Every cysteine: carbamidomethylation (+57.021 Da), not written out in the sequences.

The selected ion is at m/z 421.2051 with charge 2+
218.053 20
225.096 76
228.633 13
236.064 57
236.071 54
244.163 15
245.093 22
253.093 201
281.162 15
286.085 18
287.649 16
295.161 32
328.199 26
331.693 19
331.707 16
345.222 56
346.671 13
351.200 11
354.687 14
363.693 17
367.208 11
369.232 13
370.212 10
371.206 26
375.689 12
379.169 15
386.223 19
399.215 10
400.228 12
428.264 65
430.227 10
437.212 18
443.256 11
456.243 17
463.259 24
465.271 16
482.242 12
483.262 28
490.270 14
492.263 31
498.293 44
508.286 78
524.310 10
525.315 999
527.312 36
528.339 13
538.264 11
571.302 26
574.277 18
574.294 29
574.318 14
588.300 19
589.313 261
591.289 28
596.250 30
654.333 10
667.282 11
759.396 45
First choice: DHPM[Oxidation]VAR
ID confidence: very high
Modified residues: oxidation on M4; Calculated mass: 840.3912 Da; Precursor error: +5.3 ppm; Explained intensity: 66%; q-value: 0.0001; Protein: NAD-specific glutamate dehydrogenase GdhZ (gdhZ, A0A0H3C571)
Peak identities: 345.222 (y3); 492.263 (y4); 589.313 (y5); 295.161 (y5^2+); 363.693 (y6^2+); 253.093 (b2); 596.250 (b5); 667.282 (b6); 328.199 (y3-17); 428.264 (y4-64); 525.315 (y5-64); 331.693 (y6-64^2+); 225.096 (a2)

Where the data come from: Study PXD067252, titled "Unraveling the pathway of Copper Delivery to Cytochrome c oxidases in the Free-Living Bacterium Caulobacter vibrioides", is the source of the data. Sample origin: Caulobacter vibrioides NA1000. Experimental condition: strain: NA1000; material: whole cells. Enzyme: trypsin. Source instrument: timsTOF Pro.